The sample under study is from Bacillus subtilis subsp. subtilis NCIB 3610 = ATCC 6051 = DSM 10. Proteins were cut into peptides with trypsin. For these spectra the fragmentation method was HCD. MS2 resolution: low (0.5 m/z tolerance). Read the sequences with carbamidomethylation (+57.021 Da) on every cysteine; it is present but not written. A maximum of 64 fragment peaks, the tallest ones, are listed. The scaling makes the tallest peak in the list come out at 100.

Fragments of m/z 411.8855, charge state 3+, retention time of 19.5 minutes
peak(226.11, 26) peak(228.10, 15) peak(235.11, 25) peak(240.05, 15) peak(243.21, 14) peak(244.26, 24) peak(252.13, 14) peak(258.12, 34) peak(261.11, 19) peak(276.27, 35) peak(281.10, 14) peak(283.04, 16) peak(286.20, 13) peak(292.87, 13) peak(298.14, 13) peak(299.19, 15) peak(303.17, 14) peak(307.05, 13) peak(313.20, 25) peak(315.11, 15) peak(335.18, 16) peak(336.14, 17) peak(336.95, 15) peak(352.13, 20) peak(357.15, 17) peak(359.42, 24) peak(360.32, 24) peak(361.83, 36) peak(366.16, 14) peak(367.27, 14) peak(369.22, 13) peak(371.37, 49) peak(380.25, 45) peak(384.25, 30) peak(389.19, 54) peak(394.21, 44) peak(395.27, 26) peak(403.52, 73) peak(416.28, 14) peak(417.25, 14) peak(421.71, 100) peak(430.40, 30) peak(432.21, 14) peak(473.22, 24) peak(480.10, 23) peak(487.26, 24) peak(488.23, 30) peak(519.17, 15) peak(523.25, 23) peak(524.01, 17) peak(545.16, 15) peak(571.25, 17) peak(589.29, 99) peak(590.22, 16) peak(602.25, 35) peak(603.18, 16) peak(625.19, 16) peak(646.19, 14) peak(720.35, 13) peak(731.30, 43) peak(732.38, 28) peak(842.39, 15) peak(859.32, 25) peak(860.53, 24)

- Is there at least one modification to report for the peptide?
  None to report.

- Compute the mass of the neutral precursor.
  1232.635 Da, found by subtracting 1.00728 from the m/z and multiplying the difference by 3.

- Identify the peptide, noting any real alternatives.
  STSVQEDALRK
Probability: 99%

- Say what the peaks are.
    731.30 y(6)
  602.25 y(5)
  430.40 y(7)++
  859.32 y(7)
  487.26 y(4)
  523.25 y(9)++
  603.18 y(5) isotope
  416.28 y(3)
  252.13 b(5)++
  303.17 y(2)
  366.16 y(6)++

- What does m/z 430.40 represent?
  Identity of m/z 430.40: y(7)++ - the last 7 residues (QEDALRK), charge 2+.